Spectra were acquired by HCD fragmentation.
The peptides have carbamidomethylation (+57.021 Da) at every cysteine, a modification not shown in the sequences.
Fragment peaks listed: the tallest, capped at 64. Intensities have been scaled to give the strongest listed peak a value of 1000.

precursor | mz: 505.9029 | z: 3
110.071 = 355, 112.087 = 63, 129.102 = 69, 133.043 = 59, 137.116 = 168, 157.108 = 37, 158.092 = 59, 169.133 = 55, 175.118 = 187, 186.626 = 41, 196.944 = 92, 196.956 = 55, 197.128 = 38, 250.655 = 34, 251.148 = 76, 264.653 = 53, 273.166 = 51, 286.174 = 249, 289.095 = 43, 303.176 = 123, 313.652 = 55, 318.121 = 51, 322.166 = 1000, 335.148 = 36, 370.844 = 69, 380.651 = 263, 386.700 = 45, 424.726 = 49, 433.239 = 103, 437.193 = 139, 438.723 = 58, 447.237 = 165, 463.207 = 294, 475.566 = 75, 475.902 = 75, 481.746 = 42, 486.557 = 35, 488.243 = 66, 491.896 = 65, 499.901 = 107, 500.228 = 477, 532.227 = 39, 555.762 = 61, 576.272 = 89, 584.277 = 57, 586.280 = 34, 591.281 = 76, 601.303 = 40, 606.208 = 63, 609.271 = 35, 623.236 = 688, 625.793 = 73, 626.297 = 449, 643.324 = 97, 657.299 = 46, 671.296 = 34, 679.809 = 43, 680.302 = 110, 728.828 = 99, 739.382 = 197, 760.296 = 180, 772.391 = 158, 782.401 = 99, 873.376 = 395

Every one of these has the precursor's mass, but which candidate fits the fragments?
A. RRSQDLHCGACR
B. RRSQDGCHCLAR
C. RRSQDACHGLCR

A, i.e. RRSQDLHCGACR. The number of matched b and y ions is 17 for A, 9 for B and 11 for C.

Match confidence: 0.99
Assigned peaks: {"175.118": "y_1", "335.148": "y_2", "463.207": "y_4", "623.236": "y_5", "760.296": "y_6", "380.651": "y_6^2", "873.376": "y_7", "437.193": "y_7^2", "680.302": "y_11^2", "157.108": "b_2^2", "264.653": "b_4^2", "643.324": "b_5", "322.166": "b_5^2", "447.237": "b_7^2", "555.762": "b_9^2", "591.281": "b_10^2", "671.296": "b_11^2", "158.092": "y_1-NH3", "318.121": "y_2-NH3", "606.208": "y_5-NH3", "626.297": "b_5-NH3", "313.652": "b_5-NH3^2", "739.382": "b_6-NH3", "438.723": "b_7-NH3^2", "499.901": "parent-H2O^3", "500.228": "parent-NH3^3", "251.148": "int LH", "289.095": "int CGA", "110.071": "Imm-H", "112.087": "Imm-R-NH3", "133.043": "Imm-C(cam)"}